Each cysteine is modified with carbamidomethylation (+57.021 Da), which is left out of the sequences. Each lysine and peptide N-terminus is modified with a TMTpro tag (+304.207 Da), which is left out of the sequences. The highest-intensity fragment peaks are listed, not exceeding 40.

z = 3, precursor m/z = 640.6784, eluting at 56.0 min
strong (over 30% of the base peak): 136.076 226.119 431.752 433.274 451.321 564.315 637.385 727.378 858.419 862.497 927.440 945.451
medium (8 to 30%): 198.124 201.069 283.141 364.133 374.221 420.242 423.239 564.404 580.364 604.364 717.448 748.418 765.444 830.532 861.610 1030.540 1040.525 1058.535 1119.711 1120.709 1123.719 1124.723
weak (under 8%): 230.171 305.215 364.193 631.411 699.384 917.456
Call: QMYMSLPQGEK (99%)
Modifications: only the fixed ones; Molecular formula: C72[13C]14H140N16[15N]4O24S2; Intensity explained: 85%; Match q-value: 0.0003; Precursor neutral mass: 1919.013 Da; Order taken from the database: none
Labelled peaks: [(136.076, "immonium Y"), (198.124, "internal-PQ-CO"), (226.119, "internal-PQ"), (283.141, "internal-PQG"), (305.215, "tag ion"), (374.221, "y4-H2O 2+"), (423.239, "y5-NH3 2+"), (431.752, "y5 2+"), (433.274, "b1"), (451.321, "y1"), (564.315, "b2"), (580.364, "y2"), (637.385, "y3"), (699.384, "a3"), (727.378, "b3"), (748.418, "y4-NH3"), (765.444, "y4"), (858.419, "b4"), (862.497, "y5"), (917.456, "a5"), (927.440, "b5-H2O"), (945.451, "b5"), (1030.540, "a6"), (1040.525, "b6-H2O"), (1058.535, "b6")]

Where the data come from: This sample is of Mus musculus origin. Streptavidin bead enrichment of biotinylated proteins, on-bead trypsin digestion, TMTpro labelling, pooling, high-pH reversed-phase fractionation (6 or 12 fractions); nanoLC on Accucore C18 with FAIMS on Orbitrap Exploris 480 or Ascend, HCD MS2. Sample conditions: extract: streptavidin-enriched biotinylated proteins; fraction: fraction 7. Peptides were produced with trypsin as the protease. Fragmented by HCD.